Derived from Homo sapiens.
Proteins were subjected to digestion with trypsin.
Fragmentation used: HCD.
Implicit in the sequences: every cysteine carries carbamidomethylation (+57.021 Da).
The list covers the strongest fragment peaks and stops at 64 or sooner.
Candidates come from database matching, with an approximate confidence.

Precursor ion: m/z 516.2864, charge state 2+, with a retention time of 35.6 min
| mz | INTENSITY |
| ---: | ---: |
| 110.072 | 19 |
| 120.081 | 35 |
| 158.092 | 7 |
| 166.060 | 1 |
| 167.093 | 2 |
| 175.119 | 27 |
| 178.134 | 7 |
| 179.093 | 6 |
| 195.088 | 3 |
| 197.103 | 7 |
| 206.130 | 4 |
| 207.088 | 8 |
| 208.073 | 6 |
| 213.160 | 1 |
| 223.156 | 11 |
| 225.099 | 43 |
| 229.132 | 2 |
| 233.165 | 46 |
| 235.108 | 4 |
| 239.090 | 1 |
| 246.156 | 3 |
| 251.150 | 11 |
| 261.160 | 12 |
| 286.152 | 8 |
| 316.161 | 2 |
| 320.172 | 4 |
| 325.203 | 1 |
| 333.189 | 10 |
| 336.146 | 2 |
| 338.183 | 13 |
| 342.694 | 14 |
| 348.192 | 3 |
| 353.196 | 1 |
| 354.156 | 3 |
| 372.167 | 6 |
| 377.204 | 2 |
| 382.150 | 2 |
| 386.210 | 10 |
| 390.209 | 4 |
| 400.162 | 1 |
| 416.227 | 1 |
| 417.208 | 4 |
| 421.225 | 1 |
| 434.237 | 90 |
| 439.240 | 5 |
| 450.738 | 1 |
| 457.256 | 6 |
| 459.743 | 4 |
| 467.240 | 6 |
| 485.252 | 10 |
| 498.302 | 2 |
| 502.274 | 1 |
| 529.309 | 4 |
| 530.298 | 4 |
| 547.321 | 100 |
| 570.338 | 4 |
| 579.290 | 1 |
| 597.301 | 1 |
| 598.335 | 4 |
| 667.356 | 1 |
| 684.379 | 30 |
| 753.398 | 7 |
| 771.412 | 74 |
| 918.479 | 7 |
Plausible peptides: {"LFSHITSAR": "99%"}
Modifications: none
Elemental formula: C46H74N14O13
Monoisotopic mass: 1030.5560 Da
Precursor mass error: +2.2 ppm
Share of listed intensity explained: 91%
Bond coverage: 8 of 8
Protein's organism: Homo sapiens
Measured neutral mass: 1030.558 Da
Order not shown by the fragments: none
Fragment assignments:
| m/z | ion |
|---|---|
| 110.07 | Imm-H |
| 120.08 | Imm-F |
| 158.09 | y(1)-NH3 |
| 175.12 | y(1) |
| 197.10 | SH-CO internal |
| 207.09 | SH-H2O internal |
| 223.16 | HI-CO internal |
| 225.10 | SH internal |
| 229.13 | y(2)-NH3 |
| 233.17 | a(2) |
| 235.11 | FS internal |
| 246.16 | y(2) |
| 251.15 | HI internal |
| 261.16 | b(2) |
| 316.16 | y(3)-NH3 |
| 320.17 | SHI-H2O internal |
| 333.19 | y(3) |
| 338.18 | SHI internal |
| 342.69 | y(6)++ |
| 348.19 | b(3) |
| 354.16 | FSH-H2O internal |
| 372.17 | FSH internal |
| 377.20 | y(7)-H2O++ |
| 386.21 | y(7)++ |
| 416.23 | y(4)-H2O |
| 417.21 | y(4)-NH3 |
| 434.24 | y(4) |
| 450.74 | y(8)-H2O++ |
| 457.26 | a(4) |
| 459.74 | y(8)++ |
| 467.24 | b(4)-H2O |
| 485.25 | b(4) |
| 529.31 | y(5)-H2O |
| 530.30 | y(5)-NH3 |
| 547.32 | y(5) |
| 570.34 | a(5) |
| 598.34 | b(5) |
| 667.36 | y(6)-NH3 |
| 684.38 | y(6) |
| 753.40 | y(7)-H2O |
| 771.41 | y(7) |
| 918.48 | y(8) |